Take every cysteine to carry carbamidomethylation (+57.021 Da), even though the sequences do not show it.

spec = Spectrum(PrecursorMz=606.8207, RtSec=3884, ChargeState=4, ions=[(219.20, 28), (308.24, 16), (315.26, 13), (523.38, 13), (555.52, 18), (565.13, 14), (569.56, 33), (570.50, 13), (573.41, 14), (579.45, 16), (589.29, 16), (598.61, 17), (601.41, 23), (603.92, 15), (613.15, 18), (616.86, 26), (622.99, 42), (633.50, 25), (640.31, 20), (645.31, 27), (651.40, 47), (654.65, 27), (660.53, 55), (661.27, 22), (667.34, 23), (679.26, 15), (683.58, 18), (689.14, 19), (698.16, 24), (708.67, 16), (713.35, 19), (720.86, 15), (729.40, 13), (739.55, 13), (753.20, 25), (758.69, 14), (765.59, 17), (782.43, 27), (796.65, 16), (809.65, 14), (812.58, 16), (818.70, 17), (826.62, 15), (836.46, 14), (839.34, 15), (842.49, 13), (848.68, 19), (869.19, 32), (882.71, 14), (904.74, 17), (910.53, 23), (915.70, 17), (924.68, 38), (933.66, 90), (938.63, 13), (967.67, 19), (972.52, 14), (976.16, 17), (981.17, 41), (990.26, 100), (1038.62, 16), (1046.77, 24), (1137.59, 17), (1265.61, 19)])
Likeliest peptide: VAHTEEDKQVQKETLELLNSL (prob. 99%)
Modifications: none
Formula: C104H174N28O38
Precursor mass error: -0.3 ppm
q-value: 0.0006
Source protein: Regulator of microtubule dynamics protein 1 (RMDN1, A0ABM5GC27)
Taxon: Pogona vitticeps
Residues whose order the peaks leave open: V1-H3, T4-E6, K12-T14, S20-L21
Assigned peaks:
219.20,y2
308.24,b3
667.34,b6
782.43,b7
910.53,b8
1038.62,b9
1137.59,b10
569.56,b10²⁺
1265.61,b11
633.50,b11²⁺
812.58,b14²⁺
869.19,b15²⁺
933.66,b16²⁺
622.99,b16³⁺
990.26,b17²⁺
660.53,b17³⁺
1046.77,b18²⁺
315.26,y3-H2O
924.68,b16-H2O²⁺
981.17,b17-H2O²⁺

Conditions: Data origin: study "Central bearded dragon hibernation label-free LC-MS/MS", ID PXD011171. Sample source (organism): Pogona vitticeps. The peptides come from proteins digested with trypsin. The instrument in this experiment was Orbitrap Fusion Lumos. Low-resolution MS/MS; allow 0.5 m/z on fragment masses.